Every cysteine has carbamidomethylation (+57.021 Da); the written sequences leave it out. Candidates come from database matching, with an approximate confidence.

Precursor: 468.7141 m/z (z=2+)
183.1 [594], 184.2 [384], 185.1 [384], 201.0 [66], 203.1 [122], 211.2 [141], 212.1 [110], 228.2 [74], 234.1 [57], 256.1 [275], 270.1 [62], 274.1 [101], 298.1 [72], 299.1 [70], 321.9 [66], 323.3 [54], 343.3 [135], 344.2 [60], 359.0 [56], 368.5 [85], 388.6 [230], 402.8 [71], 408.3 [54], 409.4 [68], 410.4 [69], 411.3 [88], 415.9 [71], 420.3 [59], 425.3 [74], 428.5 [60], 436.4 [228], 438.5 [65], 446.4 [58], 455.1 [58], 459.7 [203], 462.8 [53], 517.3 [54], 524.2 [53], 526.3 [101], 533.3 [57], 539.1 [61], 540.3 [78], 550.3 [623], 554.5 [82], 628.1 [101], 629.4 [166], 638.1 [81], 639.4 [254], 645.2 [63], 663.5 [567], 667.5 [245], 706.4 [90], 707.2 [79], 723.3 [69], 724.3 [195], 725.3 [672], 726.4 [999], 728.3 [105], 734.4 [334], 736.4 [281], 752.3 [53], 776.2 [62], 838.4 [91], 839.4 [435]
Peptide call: DSALNCTR
ID confidence: 99%
Alternatives: none
Precursor mass error: +0.6 ppm
Intensity explained: 25%
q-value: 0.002
Neutral mass: 935.414 Da
Matched peaks: {"b2": 203.1, "b3-H2O": 256.1, "b3": 274.1, "y7(2+)": 411.3, "y3": 436.4, "precursor-H2O(2+)": 459.7, "y4-NH3": 533.3, "y4": 550.3, "y5": 663.5, "y6": 734.4}

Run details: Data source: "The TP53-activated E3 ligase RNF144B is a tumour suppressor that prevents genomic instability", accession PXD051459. Sample: Mus musculus. Sample details: material: oncogene-expressing (E1A, HRas G12V) mouse embryonic fibroblasts; genotype: control shRNA (Renilla); medium: DMEM with 10% FBS. Proteins were subjected to digestion with trypsin. Instrument and fragmentation method: Orbitrap Eclipse, HCD. Fragment masses are of low resolution, good to about 0.5 m/z.